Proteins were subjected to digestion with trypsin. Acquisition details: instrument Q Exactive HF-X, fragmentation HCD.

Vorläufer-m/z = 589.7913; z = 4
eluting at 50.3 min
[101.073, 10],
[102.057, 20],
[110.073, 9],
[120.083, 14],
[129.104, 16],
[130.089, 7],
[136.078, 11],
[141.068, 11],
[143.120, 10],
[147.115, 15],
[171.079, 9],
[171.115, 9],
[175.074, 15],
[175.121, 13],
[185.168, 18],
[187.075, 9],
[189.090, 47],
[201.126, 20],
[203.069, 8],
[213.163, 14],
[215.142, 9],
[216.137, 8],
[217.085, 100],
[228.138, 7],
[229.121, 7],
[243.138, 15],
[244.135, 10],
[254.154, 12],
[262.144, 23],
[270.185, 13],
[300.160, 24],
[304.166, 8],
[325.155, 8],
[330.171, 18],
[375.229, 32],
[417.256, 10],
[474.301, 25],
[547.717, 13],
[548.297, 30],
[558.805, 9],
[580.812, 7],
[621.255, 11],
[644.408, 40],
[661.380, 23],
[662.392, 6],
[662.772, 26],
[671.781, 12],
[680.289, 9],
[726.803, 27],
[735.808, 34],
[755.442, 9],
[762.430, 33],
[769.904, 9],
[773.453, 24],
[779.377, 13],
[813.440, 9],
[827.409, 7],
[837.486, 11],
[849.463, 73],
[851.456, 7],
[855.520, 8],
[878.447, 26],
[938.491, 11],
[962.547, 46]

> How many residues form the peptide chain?
21 residues long.

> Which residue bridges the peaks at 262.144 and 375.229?
Gap: 113.085 | Match: leucine or isoleucine (L/I) | Residue mass: 113.084

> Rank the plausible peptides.
DSDDATHSHQFTQIEGLVIDK
Match probability: 99%

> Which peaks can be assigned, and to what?
147.115 -> y1 +K | 262.144 -> y2 +D | 375.229 -> y3 +I | 474.301 -> y4 +V | 644.408 -> y6 +GL | 773.453 -> y7 +E | 203.069 -> b2 +DS | 547.717 -> b10++ | 621.255 -> b11++ +F | 671.781 -> b12++ +T | 735.808 -> b13++ +Q | 129.104 -> y1-H2O | 130.089 -> y1-NH3 | 244.135 -> y2-H2O | 755.442 -> y7-H2O | 662.772 -> b12-H2O++ | 726.803 -> b13-H2O++ | 175.074 -> a2 | 270.185 -> internal GLV | 300.160 -> internal IEG | 101.073 -> imm Q | 102.057 -> imm E | 110.073 -> imm H | 120.083 -> imm F
Probable co-eluting peptide: SELSTLMIER, 2+, precursor 589.81. Ions: 175.121 -> y1 | 217.085 -> b2 | 304.166 -> y2 | 330.171 -> b3 | 548.297 -> y4 | 661.380 -> y5 | 762.430 -> y6 | 849.463 -> y7 | 962.547 -> y8